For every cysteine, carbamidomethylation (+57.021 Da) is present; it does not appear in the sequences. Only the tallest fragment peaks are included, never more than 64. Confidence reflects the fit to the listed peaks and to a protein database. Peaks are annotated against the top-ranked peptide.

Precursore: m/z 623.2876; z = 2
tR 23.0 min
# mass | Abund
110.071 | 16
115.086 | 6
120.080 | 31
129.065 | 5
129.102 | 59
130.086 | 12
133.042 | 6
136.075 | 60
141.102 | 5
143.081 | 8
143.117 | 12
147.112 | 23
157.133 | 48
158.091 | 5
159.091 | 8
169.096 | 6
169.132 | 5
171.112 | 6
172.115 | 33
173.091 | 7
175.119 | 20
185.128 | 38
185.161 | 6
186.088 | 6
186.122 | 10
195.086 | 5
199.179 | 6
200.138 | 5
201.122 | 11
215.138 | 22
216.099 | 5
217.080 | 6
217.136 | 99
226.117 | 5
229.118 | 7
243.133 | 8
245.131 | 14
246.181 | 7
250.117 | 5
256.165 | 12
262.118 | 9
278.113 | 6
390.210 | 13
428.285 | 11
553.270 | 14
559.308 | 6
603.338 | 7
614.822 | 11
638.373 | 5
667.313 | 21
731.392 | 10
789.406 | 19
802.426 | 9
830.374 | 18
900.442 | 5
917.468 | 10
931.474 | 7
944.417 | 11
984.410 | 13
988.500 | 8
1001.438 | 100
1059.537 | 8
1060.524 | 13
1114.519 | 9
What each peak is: 175.12 y1 | 390.21 y4 | 553.27 y5 | 667.31 y6 | 830.37 y7 | 944.42 y8 | 1001.44 y9 | 1114.52 y10 | 245.13 b2 | 158.09 y1-NH3 | 984.41 y9-NH3 | 217.14 a2 | 216.10 internal GTG | 136.08 immonium Y
Rank 1: MIGNYNYGTGR [0.99]
Modifications: none
Molecular formula: C53H80N16O17S
Explained intensity: 40%
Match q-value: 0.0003

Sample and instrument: Sample details: organism: human gut metagenome; material: feces (ex vivo cultured gut microbiota). Peptides were produced with trypsin as the protease. Run on Orbitrap Exploris 480, fragmented with HCD.